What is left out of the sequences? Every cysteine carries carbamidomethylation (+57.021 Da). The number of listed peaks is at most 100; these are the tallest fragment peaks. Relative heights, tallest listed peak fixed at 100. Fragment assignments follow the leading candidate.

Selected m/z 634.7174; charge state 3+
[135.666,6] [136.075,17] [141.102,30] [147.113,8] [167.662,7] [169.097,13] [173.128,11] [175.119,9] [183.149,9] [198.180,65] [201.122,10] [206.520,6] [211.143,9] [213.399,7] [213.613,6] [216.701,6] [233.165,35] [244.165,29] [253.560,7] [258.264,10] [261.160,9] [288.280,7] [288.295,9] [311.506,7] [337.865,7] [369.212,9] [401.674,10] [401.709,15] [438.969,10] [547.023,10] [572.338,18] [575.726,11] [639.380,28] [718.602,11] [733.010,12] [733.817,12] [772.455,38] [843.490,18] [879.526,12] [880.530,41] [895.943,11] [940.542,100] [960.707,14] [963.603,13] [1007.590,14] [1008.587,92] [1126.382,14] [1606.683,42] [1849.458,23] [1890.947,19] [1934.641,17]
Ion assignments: 147.113 [y1], 244.165 [y2], 572.338 [y5], 772.455 [y7], 843.490 [y8], 940.542 [y9], 639.380 [b6], 369.212 [int(LPAS)]
Sequences that fit:
1. LGLINQPLLPASLSLQPK - fairly high, 90%
Molecular formula: C88H152N22O24 | Error: -2.4 ppm | Share of listed intensity explained: 26% | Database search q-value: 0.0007

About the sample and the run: The sample analysed here came from Schistosoma mansoni. Sample conditions: material: esophageal fragment of adult worm; time: adult, 45 days after mouse infection. Proteolysis: trypsin. The instrument was Q Exactive HF.